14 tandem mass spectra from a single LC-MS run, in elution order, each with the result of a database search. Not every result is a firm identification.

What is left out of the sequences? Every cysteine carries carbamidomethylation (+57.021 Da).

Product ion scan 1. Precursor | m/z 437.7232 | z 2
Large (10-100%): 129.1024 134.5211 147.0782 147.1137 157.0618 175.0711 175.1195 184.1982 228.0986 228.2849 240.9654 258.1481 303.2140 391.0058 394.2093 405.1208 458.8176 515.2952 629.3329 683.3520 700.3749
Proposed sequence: SSANPDKR [95%]
Mods: none
Ion assignments: 147.0782 = a2 | 157.0618 = b2-H2O | 175.0711 = b2 | 175.1195 = y1 | 228.0986 = b3-H2O | 258.1481 = y4(2+) | 303.2140 = y2 | 394.2093 = y7(2+) | 515.2952 = y4 | 629.3329 = y5 | 683.3520 = y6-NH3 | 700.3749 = y6

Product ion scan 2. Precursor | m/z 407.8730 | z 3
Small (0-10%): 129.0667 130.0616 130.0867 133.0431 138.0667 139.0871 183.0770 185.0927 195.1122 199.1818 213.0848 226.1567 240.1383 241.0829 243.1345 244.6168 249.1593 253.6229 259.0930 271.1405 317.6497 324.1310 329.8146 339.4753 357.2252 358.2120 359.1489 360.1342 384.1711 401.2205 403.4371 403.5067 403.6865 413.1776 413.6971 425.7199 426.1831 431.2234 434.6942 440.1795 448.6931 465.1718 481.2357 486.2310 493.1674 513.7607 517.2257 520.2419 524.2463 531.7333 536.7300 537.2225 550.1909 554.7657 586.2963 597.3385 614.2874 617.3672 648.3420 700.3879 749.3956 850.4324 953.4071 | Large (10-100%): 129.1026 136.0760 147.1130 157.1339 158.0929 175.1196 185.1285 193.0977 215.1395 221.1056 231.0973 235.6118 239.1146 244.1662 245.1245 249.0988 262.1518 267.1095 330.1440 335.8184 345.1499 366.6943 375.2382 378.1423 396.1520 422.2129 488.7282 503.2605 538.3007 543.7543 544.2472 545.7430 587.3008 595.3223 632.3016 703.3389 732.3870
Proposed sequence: LEETTKM[Oxidation]EPK [90%]
Mods: oxidation on M7
Ion assignments: 129.1026 = y1-H2O | 130.0867 = y1-NH3 | 147.1130 = y1 | 215.1395 = a2 | 226.1567 = y2-H2O | 243.1345 = b2 | 244.1662 = y2 | 425.7199 = y7(2+) | 481.2357 = y8-H2O(2+) | 520.2419 = y4 | 554.7657 = y9(2+) | 648.3420 = y5 | 749.3956 = y6 | 850.4324 = y7

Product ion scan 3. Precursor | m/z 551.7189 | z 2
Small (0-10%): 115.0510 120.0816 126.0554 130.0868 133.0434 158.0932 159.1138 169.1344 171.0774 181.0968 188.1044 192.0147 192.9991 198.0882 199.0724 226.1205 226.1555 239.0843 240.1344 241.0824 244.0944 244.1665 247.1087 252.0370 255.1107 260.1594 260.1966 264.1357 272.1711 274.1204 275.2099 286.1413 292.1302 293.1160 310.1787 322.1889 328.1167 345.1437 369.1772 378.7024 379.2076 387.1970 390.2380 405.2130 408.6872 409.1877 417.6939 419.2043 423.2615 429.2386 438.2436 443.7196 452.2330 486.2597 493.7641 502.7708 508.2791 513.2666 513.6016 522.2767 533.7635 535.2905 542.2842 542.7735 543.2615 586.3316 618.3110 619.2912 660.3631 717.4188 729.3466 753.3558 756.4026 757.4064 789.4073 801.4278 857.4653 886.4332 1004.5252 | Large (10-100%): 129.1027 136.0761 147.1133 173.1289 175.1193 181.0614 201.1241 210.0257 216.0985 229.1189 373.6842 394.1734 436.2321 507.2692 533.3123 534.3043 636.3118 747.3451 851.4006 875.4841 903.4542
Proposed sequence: no confident match
Several fragments fit a peptide of similar m/z: VEGTVEVDKK/2 at m/z 552.30, with 147.1133 = y1 | 229.1189 = b2 | 275.2099 = y2 | 286.1413 = b3 | 390.2380 = y3 | 486.2597 = b5 | 717.4188 = y6 | 875.4841 = y8 | 1004.5252 = y9

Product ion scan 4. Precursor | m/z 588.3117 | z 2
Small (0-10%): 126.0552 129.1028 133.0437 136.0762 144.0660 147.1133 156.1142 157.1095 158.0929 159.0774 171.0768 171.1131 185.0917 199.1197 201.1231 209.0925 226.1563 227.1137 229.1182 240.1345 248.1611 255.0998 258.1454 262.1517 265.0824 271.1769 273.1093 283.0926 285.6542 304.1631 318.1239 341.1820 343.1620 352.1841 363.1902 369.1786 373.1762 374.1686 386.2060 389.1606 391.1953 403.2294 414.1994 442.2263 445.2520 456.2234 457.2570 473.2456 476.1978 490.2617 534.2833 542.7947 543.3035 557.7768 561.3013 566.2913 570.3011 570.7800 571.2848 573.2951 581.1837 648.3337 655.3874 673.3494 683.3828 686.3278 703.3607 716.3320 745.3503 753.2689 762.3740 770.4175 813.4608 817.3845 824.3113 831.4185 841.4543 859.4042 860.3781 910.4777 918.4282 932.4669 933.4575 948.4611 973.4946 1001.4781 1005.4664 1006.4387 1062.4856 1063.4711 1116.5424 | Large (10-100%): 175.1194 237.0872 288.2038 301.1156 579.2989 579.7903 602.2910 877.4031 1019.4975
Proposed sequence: no confident match
Several fragments fit a peptide of similar m/z: LGSTTNPSNER/2 at m/z 588.28, with 171.1131 = b2 | 175.1194 = y1 | 258.1454 = b3 | 304.1631 = y2 | 602.2910 = y5 | 716.3320 = y6 | 817.3845 = y7 | 918.4282 = y8 | 1005.4664 = y9 | 1062.4856 = y10

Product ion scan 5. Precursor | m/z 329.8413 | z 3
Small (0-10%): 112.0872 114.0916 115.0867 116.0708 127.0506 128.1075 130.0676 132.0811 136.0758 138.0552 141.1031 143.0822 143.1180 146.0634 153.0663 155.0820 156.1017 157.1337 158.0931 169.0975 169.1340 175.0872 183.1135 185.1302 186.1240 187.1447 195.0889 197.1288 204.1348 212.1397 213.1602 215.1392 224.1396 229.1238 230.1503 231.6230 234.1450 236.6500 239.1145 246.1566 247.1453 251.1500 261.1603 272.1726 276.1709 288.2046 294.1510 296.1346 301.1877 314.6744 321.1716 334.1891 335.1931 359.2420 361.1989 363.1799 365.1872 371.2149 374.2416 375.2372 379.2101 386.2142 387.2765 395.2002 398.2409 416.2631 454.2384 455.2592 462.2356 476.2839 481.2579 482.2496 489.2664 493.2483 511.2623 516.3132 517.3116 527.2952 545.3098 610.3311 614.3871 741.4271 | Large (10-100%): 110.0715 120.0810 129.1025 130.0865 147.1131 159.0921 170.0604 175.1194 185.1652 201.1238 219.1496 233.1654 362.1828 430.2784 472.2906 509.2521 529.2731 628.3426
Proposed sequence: QLHFPAM[Oxidation]K [80%]; else other [20%]
Ion assignments: 110.0715 = H immonium | 120.0810 = F immonium | 129.1025 = y1-H2O | 130.0865 = y1-NH3 | 147.1131 = y1 | 224.1396 = b2-H2O | 230.1503 = y2-CH4SO | 231.6230 = y4(2+) | 294.1510 = y2 | 301.1877 = y3-CH4SO | 361.1989 = b3-H2O | 362.1828 = b3-NH3 | 365.1872 = y3 | 379.2101 = b3 | 398.2409 = y4-CH4SO | 462.2356 = y4 | 509.2521 = b4-NH3 | 545.3098 = y5-CH4SO
Probable co-eluting peptide: VFLVGHTSK/3 at m/z 329.86, with 234.1450 = y2 | 247.1453 = b2 | 335.1931 = y3 | 529.2731 = y5 | 628.3426 = y6 | 741.4271 = y7

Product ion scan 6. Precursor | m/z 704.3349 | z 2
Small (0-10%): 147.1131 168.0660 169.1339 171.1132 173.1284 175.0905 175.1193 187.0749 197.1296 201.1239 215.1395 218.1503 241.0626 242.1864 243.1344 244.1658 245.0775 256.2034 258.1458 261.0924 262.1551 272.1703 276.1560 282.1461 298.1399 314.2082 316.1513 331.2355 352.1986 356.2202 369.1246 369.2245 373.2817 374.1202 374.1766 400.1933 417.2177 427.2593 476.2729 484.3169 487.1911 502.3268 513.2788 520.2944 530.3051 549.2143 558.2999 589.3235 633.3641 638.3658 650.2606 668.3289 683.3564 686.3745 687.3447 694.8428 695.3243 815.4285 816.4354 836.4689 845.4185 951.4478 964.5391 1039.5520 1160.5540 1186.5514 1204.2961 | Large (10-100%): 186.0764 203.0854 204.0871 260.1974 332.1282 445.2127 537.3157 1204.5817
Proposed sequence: unidentified

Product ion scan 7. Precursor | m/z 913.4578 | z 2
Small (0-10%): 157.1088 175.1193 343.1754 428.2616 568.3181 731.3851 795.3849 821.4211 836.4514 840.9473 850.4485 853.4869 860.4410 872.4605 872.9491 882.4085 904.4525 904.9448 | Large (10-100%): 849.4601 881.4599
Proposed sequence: RGEIM[Oxidation]M[Oxidation]YANQQLLAR [60%]; else other [40%]
Ion assignments: 157.1088 = y1-H2O | 175.1193 = y1 | 343.1754 = b3 | 881.4599 = prec-CH4SO(2+) | 904.4525 = prec-H2O(2+) | 904.9448 = prec-NH3(2+)

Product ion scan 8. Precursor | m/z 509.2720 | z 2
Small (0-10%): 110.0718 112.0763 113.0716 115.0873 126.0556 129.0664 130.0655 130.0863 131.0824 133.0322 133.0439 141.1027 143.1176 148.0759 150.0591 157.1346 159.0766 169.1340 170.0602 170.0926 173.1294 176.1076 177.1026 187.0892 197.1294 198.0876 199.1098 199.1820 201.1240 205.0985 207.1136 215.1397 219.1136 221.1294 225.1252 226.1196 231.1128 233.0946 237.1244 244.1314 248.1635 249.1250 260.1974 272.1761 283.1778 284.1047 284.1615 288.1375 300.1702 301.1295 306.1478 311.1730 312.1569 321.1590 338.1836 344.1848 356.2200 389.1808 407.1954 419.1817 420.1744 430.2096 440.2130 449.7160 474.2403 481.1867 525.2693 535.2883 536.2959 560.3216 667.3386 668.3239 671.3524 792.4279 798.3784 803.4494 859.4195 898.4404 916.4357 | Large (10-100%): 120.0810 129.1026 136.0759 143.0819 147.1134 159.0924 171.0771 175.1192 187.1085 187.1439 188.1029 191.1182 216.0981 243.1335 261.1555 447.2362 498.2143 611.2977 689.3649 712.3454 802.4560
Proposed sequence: NTLEIWNK [99%]
Mods: none
Ion assignments: 129.1026 = y1-H2O | 130.0863 = y1-NH3 | 147.1134 = y1 | 159.0924 = W immonium | 188.1029 = a2 | 198.0876 = b2-H2O | 216.0981 = b2 | 244.1314 = y2-NH3 | 261.1555 = y2 | 311.1730 = b3-H2O | 312.1569 = b3-NH3 | 344.1848 = internal-TLE | 356.2200 = internal-LEI | 430.2096 = y3-NH3 | 440.2130 = b4-H2O | 447.2362 = y3 | 560.3216 = y4 | 671.3524 = y5-H2O | 689.3649 = y5 | 802.4560 = y6
Probable co-eluting peptide: TGFTLCYR/2 at m/z 509.24, with 159.0766 = b2 | 175.1192 = y1 | 306.1478 = b3 | 338.1836 = y2 | 407.1954 = b4 | 498.2143 = y3 | 611.2977 = y4 | 712.3454 = y5 | 859.4195 = y6 | 916.4357 = y7

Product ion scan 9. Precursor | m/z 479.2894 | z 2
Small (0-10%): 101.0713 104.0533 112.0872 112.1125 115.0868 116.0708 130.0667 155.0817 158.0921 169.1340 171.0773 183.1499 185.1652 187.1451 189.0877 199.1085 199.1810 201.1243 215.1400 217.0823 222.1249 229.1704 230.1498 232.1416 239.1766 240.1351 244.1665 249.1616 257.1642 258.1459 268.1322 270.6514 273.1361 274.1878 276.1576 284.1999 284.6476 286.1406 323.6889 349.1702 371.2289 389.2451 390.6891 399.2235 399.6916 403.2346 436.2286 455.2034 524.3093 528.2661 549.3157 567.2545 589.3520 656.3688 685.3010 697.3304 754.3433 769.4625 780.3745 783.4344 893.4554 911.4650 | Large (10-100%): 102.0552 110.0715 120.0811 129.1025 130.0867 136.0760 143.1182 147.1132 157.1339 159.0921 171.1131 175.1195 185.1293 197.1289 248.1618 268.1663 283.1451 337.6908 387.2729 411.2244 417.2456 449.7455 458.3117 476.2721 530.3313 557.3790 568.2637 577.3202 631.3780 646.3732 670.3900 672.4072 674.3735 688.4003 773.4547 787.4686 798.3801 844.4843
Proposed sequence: LGLPTSLEK [90%]
Mods: none
Source protein: Ribosome assembly factor mrt4 (A0A8R2LV19)
Ion assignments: 102.0552 = E immonium | 129.1025 = y1-H2O | 130.0867 = y1-NH3 | 143.1182 = a2 | 147.1132 = y1 | 171.1131 = b2 | 258.1459 = y2-H2O | 268.1322 = internal-PTS-H2O | 268.1663 = internal-GLP | 276.1576 = y2 | 284.1999 = b3 | 286.1406 = internal-PTS | 337.6908 = y6(2+) | 371.2289 = y3-H2O | 389.2451 = y3 | 399.2235 = internal-LPTS | 476.2721 = y4 | 528.2661 = internal-PTSLE | 577.3202 = y5 | 656.3688 = y6-H2O | 674.3735 = y6 | 787.4686 = y7 | 844.4843 = y8
Probable co-eluting peptide: GLVGTIIER/2 at m/z 479.29, with 175.1195 = y1 | 417.2456 = y3 | 530.3313 = y4 | 631.3780 = y5 | 688.4003 = y6

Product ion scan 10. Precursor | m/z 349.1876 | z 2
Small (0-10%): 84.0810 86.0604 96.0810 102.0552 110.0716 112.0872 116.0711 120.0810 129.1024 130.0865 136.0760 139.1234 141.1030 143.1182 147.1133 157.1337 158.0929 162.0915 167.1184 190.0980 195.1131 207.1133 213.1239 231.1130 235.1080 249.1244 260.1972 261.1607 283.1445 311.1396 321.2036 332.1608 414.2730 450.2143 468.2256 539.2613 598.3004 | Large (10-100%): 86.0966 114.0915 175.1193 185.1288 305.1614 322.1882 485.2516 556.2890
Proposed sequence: unidentified

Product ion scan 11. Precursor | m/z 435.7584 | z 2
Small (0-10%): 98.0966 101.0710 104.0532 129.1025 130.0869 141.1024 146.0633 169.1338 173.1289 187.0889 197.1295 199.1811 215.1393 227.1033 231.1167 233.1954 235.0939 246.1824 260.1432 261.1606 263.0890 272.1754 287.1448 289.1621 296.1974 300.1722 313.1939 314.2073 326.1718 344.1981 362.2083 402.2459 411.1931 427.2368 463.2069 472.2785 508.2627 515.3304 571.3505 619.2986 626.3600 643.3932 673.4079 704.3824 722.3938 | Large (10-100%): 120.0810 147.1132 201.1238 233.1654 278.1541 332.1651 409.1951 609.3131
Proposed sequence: IWVPEVK [45%]; else other [55%]
Ion assignments: 129.1025 = y1-H2O | 130.0869 = y1-NH3 | 147.1132 = y1 | 246.1824 = y2 | 272.1754 = a2 | 300.1722 = b2 | 472.2785 = y4 | 571.3505 = y5

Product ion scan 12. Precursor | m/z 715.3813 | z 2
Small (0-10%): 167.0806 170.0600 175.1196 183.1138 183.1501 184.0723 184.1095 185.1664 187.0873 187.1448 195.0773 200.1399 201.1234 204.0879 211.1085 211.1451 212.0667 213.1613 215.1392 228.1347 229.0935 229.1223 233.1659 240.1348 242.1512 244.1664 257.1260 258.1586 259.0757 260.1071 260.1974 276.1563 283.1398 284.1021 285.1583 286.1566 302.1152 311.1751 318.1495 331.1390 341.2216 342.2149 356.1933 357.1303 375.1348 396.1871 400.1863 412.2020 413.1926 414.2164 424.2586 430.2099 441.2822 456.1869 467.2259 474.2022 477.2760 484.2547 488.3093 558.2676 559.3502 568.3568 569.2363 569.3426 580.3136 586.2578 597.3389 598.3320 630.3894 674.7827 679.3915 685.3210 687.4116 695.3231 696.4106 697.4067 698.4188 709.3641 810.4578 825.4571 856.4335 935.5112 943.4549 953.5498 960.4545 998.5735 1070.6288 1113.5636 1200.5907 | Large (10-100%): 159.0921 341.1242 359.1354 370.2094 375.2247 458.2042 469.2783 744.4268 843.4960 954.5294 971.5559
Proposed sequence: no peptide assigned

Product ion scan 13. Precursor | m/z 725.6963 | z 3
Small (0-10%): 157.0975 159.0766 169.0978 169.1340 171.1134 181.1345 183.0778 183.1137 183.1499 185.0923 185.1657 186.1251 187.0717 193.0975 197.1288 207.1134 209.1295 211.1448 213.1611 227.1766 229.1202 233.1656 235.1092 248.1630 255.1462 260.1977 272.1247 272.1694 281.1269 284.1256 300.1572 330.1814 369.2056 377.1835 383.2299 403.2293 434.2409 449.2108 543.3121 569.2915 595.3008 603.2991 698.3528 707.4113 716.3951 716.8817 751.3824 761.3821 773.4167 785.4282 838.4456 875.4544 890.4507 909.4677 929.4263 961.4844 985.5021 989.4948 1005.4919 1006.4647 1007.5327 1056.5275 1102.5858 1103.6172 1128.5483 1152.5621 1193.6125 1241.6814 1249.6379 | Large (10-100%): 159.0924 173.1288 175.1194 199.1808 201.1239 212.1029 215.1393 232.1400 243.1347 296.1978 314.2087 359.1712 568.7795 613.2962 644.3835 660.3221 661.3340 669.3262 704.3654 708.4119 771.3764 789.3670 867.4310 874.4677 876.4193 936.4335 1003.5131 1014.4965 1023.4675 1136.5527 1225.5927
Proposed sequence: GVDAQGNVANFVETEQIVER [90%]
Mods: none
Source protein: Phosphatidylinositol-3-phosphatase SAC1 (A0A8R2R6M3)
Ion assignments: 157.0975 = b2 | 175.1194 = y1 | 272.1247 = b3 | 403.2293 = y3 | 644.3835 = y5 | 773.4167 = y6 | 874.4677 = y7 | 985.5021 = y8-H2O | 1003.5131 = y8 | 1102.5858 = y9 | 1249.6379 = y10
Probable co-eluting peptide: LSILSFEGSFHGR/2 at m/z 725.38, with 201.1239 = b2 | 232.1400 = y2 | 314.2087 = b3 | 603.2991 = y5 | 660.3221 = y6 | 789.3670 = y7 | 936.4335 = y8 | 1023.4675 = y9 | 1136.5527 = y10

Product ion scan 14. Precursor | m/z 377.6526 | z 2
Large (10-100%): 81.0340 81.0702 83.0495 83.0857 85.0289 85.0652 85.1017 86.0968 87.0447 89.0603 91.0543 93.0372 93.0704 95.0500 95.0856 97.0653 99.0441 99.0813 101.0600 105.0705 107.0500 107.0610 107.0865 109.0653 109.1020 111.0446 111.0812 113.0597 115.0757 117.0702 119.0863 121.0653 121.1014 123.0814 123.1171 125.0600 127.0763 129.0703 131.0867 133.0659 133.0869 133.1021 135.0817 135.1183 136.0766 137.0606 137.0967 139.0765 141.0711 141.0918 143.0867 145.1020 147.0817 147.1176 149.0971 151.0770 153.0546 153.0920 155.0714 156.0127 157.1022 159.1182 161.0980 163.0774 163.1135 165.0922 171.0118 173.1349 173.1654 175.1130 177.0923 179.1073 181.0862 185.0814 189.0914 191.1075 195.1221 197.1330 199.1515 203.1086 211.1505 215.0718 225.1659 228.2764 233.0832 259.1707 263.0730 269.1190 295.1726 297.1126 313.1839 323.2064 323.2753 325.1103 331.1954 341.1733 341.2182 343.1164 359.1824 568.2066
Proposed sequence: no peptide assigned

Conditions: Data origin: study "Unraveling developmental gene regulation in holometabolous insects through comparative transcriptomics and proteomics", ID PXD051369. Biological source: Bombyx mori. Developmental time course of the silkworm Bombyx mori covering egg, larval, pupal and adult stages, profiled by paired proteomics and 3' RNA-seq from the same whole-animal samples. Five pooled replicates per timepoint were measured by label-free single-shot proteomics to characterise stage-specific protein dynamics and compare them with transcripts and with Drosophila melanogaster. Sample conditions: material: whole animal; time: pupa, day 3 post-pupation; stage: pupa. Enzyme used for proteolysis: trypsin. The peptide ions were fragmented by HCD; the mass spectrometer was Orbitrap Exploris 480.